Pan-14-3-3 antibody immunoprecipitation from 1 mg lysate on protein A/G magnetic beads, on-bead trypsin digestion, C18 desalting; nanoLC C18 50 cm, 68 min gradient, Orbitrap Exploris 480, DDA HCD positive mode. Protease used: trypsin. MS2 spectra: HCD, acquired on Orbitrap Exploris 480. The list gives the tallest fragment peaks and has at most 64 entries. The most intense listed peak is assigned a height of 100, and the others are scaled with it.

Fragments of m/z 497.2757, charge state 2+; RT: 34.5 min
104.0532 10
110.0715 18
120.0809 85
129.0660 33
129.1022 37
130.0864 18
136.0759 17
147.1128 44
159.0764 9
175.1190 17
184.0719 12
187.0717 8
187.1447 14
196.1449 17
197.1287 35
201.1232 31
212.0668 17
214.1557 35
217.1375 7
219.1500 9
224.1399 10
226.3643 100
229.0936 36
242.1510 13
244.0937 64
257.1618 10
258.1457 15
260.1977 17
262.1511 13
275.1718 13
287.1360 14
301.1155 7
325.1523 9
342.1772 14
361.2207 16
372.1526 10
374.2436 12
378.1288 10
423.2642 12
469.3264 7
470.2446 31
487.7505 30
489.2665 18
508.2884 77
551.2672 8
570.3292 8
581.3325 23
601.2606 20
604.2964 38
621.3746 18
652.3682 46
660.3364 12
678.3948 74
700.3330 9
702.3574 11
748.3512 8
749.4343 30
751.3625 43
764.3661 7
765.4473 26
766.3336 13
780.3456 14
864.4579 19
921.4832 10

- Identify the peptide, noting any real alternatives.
  NNLASAYLK
Assignment confidence: 90%

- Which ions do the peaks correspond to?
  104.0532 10 unknown
110.0715 18 unknown
120.0809 85 unknown
129.0660 33 unknown
129.1022 37 y(1)-H2O
130.0864 18 y(1)-NH3
136.0759 17 imm. Y
147.1128 44 y(1)
159.0764 9 unknown
175.1190 17 unknown
184.0719 12 unknown
187.0717 8 unknown
187.1447 14 unknown
196.1449 17 unknown
197.1287 35 unknown
201.1232 31 unknown
212.0668 17 b(2)-NH3
214.1557 35 unknown
217.1375 7 unknown
219.1500 9 unknown
224.1399 10 unknown
226.3643 100 unknown
229.0936 36 b(2)
242.1510 13 unknown
244.0937 64 unknown
257.1618 10 unknown
258.1457 15 unknown
260.1977 17 y(2)
262.1511 13 unknown
275.1718 13 unknown
287.1360 14 unknown
301.1155 7 unknown
325.1523 9 b(3)-NH3
342.1772 14 b(3)
361.2207 16 unknown
372.1526 10 unknown
374.2436 12 unknown
378.1288 10 unknown
423.2642 12 y(3)
469.3264 7 unknown
470.2446 31 unknown
487.7505 30 unknown
489.2665 18 unknown
508.2884 77 unknown
551.2672 8 unknown
570.3292 8 unknown
581.3325 23 y(5)
601.2606 20 unknown
604.2964 38 unknown
621.3746 18 unknown
652.3682 46 y(6)
660.3364 12 unknown
678.3948 74 unknown
700.3330 9 unknown
702.3574 11 unknown
748.3512 8 unknown
749.4343 30 unknown
751.3625 43 unknown
764.3661 7 unknown
765.4473 26 y(7)
766.3336 13 unknown
780.3456 14 unknown
864.4579 19 unknown
921.4832 10 unknown
Probably mixed in: AGDAGIFVSR, charge 2, m/z 496.76; its peaks: b(2) (129.0660); y(1) (175.1190); b(3) (244.0937); y(2) (262.1511); y(3) (361.2207); b(5) (372.1526); y(4) (508.2884); y(5) (621.3746); y(6) (678.3948); y(7) (749.4343); y(8) (864.4579); y(9) (921.4832)